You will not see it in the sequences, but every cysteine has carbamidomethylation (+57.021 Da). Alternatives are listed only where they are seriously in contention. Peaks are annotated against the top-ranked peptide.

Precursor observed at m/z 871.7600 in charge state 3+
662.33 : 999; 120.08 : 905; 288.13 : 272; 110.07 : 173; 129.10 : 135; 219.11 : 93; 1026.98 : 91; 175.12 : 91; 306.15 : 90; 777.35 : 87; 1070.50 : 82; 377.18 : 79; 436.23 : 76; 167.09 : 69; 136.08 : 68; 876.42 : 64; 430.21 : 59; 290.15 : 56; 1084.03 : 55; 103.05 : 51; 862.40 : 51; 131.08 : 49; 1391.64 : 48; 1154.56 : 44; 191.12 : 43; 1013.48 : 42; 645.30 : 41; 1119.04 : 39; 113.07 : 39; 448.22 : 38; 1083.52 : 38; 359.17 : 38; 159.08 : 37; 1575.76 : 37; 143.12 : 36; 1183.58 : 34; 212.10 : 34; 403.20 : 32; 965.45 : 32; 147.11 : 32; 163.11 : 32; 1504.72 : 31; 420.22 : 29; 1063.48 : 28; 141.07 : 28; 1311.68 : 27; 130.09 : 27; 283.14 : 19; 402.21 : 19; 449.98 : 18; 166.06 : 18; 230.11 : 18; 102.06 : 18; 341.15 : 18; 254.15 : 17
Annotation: 175.12: y1 | 436.23: y3 | 283.14: y4^2 | 662.33: y5 | 777.35: y6 | 876.42: y7 | 1013.48: y8 | 1119.04: y18^2 | 1154.56: y19^2 | 159.08: b2 | 306.15: b3 | 377.18: b4 | 645.30: y5-NH3 | 141.07: b2-H2O | 288.13: b3-H2O | 359.17: b4-H2O | 131.08: a2 | 191.12: int FA-CO | 219.11: int FA | 341.15: int PEN | 448.22: int TFAQ | 102.06: imm E | 110.07: imm H | 120.08: imm F
Matches: {"GTFAQLSELHCDKLHVDPENFR": 0.90}
Modified residues: only the fixed ones
Monoisotopic mass: 2612.2442 Da
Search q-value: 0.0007
Observed mass: 2612.258 Da
Residues the ladder does not order: G1-T2, Q5-L14, N20-F21

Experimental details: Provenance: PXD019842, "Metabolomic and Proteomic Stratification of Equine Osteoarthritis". The sample under study is from Equus caballus. Recorded for this sample: material: synovial fluid; extract: native (no depletion). Protease for the digest: trypsin. The instrument in this experiment was Q Exactive.